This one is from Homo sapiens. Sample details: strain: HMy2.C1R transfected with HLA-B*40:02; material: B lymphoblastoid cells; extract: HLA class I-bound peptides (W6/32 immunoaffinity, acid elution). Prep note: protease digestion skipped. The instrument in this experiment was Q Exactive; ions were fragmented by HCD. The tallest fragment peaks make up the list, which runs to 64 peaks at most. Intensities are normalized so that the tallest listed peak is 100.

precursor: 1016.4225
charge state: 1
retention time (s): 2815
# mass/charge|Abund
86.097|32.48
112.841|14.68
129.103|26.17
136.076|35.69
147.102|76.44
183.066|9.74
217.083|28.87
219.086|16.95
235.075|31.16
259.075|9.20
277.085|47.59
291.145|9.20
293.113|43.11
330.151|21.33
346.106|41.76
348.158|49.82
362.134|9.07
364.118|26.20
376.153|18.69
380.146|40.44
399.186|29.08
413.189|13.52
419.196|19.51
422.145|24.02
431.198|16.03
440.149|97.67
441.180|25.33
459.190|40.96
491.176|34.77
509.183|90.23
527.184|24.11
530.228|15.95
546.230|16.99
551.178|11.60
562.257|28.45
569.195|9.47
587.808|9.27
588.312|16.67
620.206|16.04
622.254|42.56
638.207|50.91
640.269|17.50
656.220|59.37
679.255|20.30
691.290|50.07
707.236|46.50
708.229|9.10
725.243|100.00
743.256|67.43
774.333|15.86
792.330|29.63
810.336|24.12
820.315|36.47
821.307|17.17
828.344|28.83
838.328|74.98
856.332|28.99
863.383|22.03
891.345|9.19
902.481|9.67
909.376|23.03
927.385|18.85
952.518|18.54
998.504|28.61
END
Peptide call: SEYEM[+15.9949]SIAA, probability 0.99
Mods: oxidation on M5; Calculated mass: 1015.4168 Da; Precursor error: -1.6 ppm; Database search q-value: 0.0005; Precursor neutral mass: 1015.415 Da; Order not shown by the fragments: S1-E2
Annotated peaks: 217.083 b2, 380.146 b3, 509.183 b4, 656.220 b5, 743.256 b6, 856.332 b7, 927.385 b8, 491.176 b4-18, 638.207 b5-18, 679.255 b6-64, 725.243 b6-18, 838.328 b7-18, 863.383 b8-64, 909.376 b8-18, 828.344 a7, 330.151 internal M[+15.9949]SI-18, 346.106 internal EM[+15.9949]S-18, 348.158 internal M[+15.9949]SI, 364.118 internal EM[+15.9949]S, 419.196 internal M[+15.9949]SIA, 440.149 internal YEM[+15.9949], 527.184 internal YEM[+15.9949]S, 569.195 internal EYEM[+15.9949], 86.097 imm. L/I, 136.076 imm. Y